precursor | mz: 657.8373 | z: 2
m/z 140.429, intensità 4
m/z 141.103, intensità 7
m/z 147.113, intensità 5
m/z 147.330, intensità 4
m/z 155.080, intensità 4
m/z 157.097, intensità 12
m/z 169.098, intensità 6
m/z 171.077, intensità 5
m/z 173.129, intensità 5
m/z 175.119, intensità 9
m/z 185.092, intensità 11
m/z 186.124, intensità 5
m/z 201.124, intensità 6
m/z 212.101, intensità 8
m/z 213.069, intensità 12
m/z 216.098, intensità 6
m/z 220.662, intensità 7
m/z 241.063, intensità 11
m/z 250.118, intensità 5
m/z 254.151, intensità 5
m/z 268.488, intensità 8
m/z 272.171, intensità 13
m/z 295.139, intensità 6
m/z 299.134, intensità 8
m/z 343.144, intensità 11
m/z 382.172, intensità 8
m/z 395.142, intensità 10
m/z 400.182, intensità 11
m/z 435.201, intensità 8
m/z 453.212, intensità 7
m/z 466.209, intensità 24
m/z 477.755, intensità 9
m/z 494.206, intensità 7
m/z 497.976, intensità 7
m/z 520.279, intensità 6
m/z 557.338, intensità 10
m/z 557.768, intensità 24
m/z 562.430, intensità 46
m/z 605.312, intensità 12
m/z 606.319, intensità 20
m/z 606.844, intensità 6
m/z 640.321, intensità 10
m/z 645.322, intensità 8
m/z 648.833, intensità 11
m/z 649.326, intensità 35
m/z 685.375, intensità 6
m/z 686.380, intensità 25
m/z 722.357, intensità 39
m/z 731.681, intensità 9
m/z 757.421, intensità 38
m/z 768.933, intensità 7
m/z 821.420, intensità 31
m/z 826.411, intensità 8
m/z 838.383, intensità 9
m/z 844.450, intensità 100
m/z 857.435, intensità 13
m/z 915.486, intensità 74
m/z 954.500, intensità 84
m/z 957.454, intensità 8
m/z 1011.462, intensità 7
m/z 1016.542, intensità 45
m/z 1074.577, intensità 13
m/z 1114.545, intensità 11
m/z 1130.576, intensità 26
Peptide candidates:
#1 SPNTASAEATLPR [confident, 99%]
Modifications: none | Elemental formula: C54H91N17O21 | Calculated monoisotopic mass: 1313.6575 Da | Explained intensity: 46% | Cleavages seen: 9 of 12 | Taxon: Homo sapiens
Labelled peaks:
ion	m/z
y1	175.119
y2	272.171
y5	557.338
y6	686.380
y7	757.421
y8	844.450
y9	915.486
y10	1016.542
y11	1130.576
b2	185.092
b3	299.134
b4	400.182
y12-18(2+)	605.312
b4-18	382.172
b5-18	453.212
a2	157.097
precursor-18(2+)	648.833
precursor-17(2+)	649.326
internal PN	212.101
internal NT	216.098

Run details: The sample was sourced from Homo sapiens. The sample: strain: NB4; material: cells; medium: RPMI-1640; method: label-free nanoLC-MS/MS, Q Exactive, Top10 HCD. The data were collected using HCD fragmentation.